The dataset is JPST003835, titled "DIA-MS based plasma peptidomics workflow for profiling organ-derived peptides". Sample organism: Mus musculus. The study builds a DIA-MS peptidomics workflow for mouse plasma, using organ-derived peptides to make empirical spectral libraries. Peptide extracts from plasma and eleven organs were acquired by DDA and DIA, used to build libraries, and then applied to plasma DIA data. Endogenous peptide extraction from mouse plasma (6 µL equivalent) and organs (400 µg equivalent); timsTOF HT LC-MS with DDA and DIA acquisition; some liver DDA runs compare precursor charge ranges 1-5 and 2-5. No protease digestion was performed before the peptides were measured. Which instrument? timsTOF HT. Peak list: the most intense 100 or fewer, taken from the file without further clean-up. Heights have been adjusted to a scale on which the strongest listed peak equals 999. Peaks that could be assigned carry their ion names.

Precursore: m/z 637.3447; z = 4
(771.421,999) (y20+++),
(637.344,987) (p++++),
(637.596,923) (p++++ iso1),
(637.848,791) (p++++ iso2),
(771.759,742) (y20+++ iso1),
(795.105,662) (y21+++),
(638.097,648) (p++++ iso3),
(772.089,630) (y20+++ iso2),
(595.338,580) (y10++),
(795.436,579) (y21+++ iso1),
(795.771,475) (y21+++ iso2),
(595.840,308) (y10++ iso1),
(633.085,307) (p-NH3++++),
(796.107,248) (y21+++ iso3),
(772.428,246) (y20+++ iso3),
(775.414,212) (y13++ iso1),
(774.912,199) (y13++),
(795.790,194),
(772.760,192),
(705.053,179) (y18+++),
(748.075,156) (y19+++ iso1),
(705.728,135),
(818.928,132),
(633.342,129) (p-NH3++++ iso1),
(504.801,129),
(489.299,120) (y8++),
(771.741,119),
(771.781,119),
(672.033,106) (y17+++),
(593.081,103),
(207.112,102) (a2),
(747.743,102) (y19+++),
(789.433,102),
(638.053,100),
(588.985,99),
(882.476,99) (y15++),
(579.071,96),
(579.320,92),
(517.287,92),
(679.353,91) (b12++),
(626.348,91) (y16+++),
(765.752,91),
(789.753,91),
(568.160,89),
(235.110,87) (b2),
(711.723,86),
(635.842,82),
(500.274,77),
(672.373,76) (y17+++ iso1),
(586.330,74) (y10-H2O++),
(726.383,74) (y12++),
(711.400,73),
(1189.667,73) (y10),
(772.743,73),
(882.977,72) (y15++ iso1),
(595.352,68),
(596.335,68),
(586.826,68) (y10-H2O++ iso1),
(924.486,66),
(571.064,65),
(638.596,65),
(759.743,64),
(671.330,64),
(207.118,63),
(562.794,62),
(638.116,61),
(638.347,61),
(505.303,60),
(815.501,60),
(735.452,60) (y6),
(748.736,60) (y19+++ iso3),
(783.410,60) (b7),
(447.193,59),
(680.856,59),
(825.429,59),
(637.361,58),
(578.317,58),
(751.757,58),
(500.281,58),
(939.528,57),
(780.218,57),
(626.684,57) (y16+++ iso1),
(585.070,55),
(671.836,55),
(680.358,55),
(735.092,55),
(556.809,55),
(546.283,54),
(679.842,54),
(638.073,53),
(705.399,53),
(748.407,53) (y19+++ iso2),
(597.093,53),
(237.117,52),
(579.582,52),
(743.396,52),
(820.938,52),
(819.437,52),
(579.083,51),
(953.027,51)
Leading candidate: YAAQVHLKSPFDPDNKRVKGIY [99%]
Elemental formula: C117H180N32O32
Precursor error: +2.2 ppm
Explained intensity: 71%
Bond coverage: 12 of 21
Organism: Mus musculus
Measured neutral mass: 2545.350 Da